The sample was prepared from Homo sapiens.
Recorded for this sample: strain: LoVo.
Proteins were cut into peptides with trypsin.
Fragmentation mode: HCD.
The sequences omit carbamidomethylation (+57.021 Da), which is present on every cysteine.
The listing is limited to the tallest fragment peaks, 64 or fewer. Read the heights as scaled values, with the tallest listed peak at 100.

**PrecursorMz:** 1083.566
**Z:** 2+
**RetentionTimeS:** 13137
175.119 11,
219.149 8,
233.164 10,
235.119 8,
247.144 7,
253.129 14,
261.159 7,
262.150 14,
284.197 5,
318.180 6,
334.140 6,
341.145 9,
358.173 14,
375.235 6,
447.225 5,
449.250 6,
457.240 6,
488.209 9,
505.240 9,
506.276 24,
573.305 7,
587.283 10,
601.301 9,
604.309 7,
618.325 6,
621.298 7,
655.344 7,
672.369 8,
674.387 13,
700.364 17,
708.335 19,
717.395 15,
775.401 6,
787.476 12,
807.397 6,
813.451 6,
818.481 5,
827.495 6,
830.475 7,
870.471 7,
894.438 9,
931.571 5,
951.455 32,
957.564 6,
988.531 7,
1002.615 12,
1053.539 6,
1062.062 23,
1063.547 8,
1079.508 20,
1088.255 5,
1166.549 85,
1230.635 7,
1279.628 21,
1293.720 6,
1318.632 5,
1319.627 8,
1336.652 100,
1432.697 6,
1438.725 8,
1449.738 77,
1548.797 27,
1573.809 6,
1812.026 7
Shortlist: {"[Carbamyl]-IFGEKVLGLSQGSVSDMLSR": "75%", "IFGEK[Carbamyl]VLGLSQGSVSDMLSR": "25%"}
Assignments for the first candidate: 175.119 y1, 262.150 y2, 375.235 y3, 506.276 y4, 621.298 y5, 708.335 y6, 807.397 y7, 894.438 y8, 951.455 y9, 1079.508 y10, 1166.549 y11, 1279.628 y12, 1336.652 y13, 1449.738 y14, 1548.797 y15, 618.325 b5, 717.395 b6, 830.475 b7, 1318.632 y13-H2O, 1319.627 y13-NH3, 1432.697 y14-NH3, 601.301 b5-NH3, 700.364 b6-NH3, 813.451 b7-NH3, 870.471 b8-NH3, 284.197 internal LGL, 334.140 internal FGE